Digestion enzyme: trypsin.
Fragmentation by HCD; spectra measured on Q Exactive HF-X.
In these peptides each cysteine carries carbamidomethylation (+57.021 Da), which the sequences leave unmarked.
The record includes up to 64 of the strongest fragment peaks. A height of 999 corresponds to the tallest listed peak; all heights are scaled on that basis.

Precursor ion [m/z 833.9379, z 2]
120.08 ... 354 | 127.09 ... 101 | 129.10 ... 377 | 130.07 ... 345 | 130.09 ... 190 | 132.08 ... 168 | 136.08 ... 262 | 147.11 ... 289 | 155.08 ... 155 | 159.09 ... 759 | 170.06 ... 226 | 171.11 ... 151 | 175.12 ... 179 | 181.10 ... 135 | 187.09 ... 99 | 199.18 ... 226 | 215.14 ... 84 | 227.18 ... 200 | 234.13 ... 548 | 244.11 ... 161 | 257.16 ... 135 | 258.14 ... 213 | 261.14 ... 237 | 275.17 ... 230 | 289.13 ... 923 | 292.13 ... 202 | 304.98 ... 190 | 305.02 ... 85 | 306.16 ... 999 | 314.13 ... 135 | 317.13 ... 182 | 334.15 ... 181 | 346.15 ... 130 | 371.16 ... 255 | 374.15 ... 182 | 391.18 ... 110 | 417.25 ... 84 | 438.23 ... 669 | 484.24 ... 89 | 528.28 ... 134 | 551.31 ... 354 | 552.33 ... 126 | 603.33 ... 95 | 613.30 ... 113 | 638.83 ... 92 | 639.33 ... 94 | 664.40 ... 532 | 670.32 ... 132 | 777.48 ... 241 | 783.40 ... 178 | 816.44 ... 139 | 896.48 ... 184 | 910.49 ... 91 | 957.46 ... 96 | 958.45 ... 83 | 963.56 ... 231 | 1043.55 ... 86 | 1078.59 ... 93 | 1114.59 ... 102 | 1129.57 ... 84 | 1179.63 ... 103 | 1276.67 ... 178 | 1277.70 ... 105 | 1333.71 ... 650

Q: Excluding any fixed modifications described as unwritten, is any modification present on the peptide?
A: Negative.

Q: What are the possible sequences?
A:
#1 WFGPTDWILIYQK (confidence 99%)

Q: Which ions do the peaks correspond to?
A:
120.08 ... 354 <imm(F)> | 127.09 ... 101 <int(GP-CO)> | 129.10 ... 377 <y1-H2O> | 130.07 ... 345 <none> | 130.09 ... 190 <y1-NH3> | 132.08 ... 168 <none> | 136.08 ... 262 <imm(Y)> | 147.11 ... 289 <y1> | 155.08 ... 155 <int(GP)> | 159.09 ... 759 <imm(W)> | 170.06 ... 226 <none> | 171.11 ... 151 <none> | 175.12 ... 179 <none> | 181.10 ... 135 <none> | 187.09 ... 99 <none> | 199.18 ... 226 <int(IL-CO)> | 215.14 ... 84 <none> | 227.18 ... 200 <int(IL)> | 234.13 ... 548 <none> | 244.11 ... 161 <none> | 257.16 ... 135 <y2-H2O> | 258.14 ... 213 <y2-NH3> | 261.14 ... 237 <none> | 275.17 ... 230 <y2> | 289.13 ... 923 <none> | 292.13 ... 202 <int(YQ)> | 304.98 ... 190 <none> | 305.02 ... 85 <none> | 306.16 ... 999 <a2> | 314.13 ... 135 <int(PTD)> | 317.13 ... 182 <none> | 334.15 ... 181 <b2> | 346.15 ... 130 <none> | 371.16 ... 255 <int(GPTD)> | 374.15 ... 182 <none> | 391.18 ... 110 <b3> | 417.25 ... 84 <none> | 438.23 ... 669 <y3> | 484.24 ... 89 <none> | 528.28 ... 134 <int(DWIL)> | 551.31 ... 354 <y4> | 552.33 ... 126 <none> | 603.33 ... 95 <none> | 613.30 ... 113 <int(PTDWI)> | 638.83 ... 92 <none> | 639.33 ... 94 <none> | 664.40 ... 532 <y5> | 670.32 ... 132 <none> | 777.48 ... 241 <y6> | 783.40 ... 178 <none> | 816.44 ... 139 <none> | 896.48 ... 184 <none> | 910.49 ... 91 <none> | 957.46 ... 96 <none> | 958.45 ... 83 <none> | 963.56 ... 231 <y7> | 1043.55 ... 86 <none> | 1078.59 ... 93 <y8> | 1114.59 ... 102 <none> | 1129.57 ... 84 <none> | 1179.63 ... 103 <y9> | 1276.67 ... 178 <y10> | 1277.70 ... 105 <none> | 1333.71 ... 650 <y11>

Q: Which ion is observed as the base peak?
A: That's a2 at m/z 306.16, in other words the first 2 residues (WF), charge 1+, minus CO.

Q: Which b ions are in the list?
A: b2 and b3.